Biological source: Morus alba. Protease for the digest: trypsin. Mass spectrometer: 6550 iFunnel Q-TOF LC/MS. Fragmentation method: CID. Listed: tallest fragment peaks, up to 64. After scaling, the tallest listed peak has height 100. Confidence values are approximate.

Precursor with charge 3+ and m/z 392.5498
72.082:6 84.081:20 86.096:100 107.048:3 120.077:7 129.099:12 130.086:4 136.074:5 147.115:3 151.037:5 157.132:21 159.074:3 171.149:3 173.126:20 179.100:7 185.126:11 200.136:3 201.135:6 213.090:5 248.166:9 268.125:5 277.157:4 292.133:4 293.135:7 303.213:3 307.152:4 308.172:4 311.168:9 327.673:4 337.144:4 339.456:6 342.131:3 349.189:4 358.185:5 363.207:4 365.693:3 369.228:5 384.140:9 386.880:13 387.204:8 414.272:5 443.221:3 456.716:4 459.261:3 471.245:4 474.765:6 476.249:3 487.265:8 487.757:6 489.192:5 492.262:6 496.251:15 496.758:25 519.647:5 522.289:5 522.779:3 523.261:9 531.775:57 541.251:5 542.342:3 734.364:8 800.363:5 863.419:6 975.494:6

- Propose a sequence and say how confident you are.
  LAKEPDEFVK - 99%

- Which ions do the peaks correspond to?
  72.082 imm V, 84.081 imm K-NH3, 86.096 imm L/I, 120.077 imm F, 130.086 y(1)-NH3, 147.115 y(1), 157.132 a(2), 185.126 b(2), 200.136 AK internal, 327.673 b(6)++, 386.880 parent-NH3+++, 456.716 b(8)-H2O++, 489.192 PDEF internal, 496.251 y(8)++, 522.289 y(4), 522.779 y(9)-H2O++, 523.261 y(9)-NH3++, 531.775 y(9)++, 734.364 y(6), 863.419 y(7)

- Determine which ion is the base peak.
  The peak at m/z 86.096 is the ion imm L/I, which here means the immonium ion of leucine or isoleucine.